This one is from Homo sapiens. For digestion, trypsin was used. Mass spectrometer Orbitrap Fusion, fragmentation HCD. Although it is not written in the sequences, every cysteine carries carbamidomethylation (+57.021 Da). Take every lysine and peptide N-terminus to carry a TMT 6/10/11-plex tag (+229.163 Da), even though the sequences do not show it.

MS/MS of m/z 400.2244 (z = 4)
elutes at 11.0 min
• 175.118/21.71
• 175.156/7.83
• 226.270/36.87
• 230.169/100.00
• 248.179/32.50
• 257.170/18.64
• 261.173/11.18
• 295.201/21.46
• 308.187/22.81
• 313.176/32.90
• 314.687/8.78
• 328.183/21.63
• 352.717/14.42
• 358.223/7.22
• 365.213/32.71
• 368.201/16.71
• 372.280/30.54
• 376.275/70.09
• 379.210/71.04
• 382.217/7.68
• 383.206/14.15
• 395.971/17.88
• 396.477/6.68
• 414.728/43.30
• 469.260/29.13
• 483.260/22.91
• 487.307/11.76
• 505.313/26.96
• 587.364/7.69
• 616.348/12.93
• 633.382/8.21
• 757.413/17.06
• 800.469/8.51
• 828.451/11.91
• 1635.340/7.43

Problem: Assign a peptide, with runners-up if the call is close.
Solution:
1. RNQEAHQEK: almost certain

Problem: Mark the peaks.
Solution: [(376.275, "y1"), (505.313, "y2"), (633.382, "y3"), (314.687, "b3²⁺"), (757.413, "b4"), (379.210, "b4²⁺"), (828.451, "b5"), (414.728, "b5²⁺"), (483.260, "b6²⁺"), (487.307, "y2-H2O"), (616.348, "y3-NH3"), (308.187, "y3-H2O²⁺"), (395.971, "precursor-NH3⁴⁺"), (230.169, "intact tag")]

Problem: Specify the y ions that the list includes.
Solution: y1, y2 and y3.

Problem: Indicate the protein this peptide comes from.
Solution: AF4/FMR2 family member 1 (AFF1, P51825), residues 23 to 31.

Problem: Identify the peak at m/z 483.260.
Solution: Assignment for m/z 483.260: b6²⁺, i.e. the first 6 residues (RNQEAH), charge 2+.

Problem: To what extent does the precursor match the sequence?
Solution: Using the theoretical m/z of 400.2257, one obtains an error of -3.3 ppm.